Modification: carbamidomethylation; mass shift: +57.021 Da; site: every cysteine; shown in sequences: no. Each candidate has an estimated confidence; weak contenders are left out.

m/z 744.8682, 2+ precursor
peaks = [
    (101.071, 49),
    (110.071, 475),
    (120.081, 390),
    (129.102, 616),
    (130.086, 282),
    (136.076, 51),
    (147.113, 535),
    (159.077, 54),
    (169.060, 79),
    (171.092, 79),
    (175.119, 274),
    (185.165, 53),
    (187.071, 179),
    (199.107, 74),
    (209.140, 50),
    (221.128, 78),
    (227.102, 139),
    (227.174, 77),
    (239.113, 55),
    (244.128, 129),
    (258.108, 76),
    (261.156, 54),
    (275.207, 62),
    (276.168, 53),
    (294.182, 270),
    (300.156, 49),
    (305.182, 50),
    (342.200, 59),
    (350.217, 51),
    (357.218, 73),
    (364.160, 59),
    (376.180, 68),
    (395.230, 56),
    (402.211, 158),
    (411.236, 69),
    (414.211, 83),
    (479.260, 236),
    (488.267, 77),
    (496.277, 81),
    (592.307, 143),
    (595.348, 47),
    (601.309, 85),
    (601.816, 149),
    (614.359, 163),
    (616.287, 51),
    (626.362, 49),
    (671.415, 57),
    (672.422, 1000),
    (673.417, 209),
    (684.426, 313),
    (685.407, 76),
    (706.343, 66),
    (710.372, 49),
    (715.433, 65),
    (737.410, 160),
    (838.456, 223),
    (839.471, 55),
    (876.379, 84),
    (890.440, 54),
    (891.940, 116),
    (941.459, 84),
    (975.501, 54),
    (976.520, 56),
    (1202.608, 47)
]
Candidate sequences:
- EGTPEHTAAVTTFK [99%]
Calculated monoisotopic mass: 1487.7256 Da
Precursor mass error: -2.5 ppm
Share of listed intensity explained: 48%
Cleavages seen: 10 of 13
Protein: Hemerythrin-like domain-containing protein (NCU00867, Q7SFG4)
Order not shown by the fragments: E1-G2, P4-E5
Marked peaks: 110.071: immonium H, 120.081: immonium F, 129.102: y1-H2O+, 130.086: y1-NH3+, 147.113: y1+, 159.077: a2+, 169.060: b2-H2O+, 187.071: b2+, 244.128: TAA internal, 294.182: y2+, 364.160: PEH internal, 395.230: y3+, 479.260: y9-H2O++, 488.267: y9++, 496.277: y4+, 592.307: y11-H2O++, 595.348: y5+, 601.309: y11++, 737.410: y7+, 838.456: y8+, 876.379: b9-H2O+

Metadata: Source species: Neurospora crassa. Enzyme: trypsin. Instrument for these spectra: Q Exactive.